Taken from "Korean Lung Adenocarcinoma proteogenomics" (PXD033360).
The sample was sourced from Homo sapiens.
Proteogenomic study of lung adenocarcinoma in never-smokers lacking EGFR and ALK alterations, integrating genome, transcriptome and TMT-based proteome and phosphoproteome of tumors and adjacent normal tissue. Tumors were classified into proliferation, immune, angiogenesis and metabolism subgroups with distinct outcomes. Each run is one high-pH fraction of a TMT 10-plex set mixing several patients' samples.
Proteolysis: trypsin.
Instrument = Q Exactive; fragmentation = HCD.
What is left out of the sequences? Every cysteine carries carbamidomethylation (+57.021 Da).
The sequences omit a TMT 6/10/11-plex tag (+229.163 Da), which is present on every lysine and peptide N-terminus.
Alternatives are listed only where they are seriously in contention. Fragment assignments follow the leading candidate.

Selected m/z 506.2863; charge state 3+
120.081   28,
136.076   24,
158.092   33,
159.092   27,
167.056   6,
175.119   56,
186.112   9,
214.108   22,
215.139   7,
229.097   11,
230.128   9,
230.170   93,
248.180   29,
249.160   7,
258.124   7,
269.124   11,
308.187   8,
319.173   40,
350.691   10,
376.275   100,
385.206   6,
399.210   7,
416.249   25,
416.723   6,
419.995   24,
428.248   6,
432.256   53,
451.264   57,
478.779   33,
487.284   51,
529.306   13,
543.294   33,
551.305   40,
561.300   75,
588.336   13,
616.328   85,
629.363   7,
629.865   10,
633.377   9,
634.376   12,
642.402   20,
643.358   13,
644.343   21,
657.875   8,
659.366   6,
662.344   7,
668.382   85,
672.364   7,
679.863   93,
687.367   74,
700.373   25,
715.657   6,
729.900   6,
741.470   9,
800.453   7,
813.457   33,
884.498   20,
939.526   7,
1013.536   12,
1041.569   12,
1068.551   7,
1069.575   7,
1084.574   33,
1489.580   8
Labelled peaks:
158.092: y1-NH3
159.092: Imm-W
175.119: y1
230.170: whole tag
319.173: y3
350.691: y6-NH3++
385.206: int(AEAL)
416.249: b1
432.256: y4
451.264: y8++
478.779: b6++
487.284: b2
543.294: b7++
551.305: y10++
561.300: y5
588.336: a3
616.328: b3
643.358: b9++
687.367: b4
700.373: y6-NH3
800.453: b5
813.457: y7-NH3
884.498: y8-NH3
939.526: b6-NH3
1013.536: y9-NH3
1084.574: y10-NH3
Sequences that fit: {"WAEALREISGR": "99%"}
Calculated monoisotopic mass: 1515.8361 Da; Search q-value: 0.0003; Protein: V-type proton ATPase catalytic subunit A (ATP6V1A, P38606); Measured neutral mass: 1515.837 Da; Residues whose order the peaks leave open: none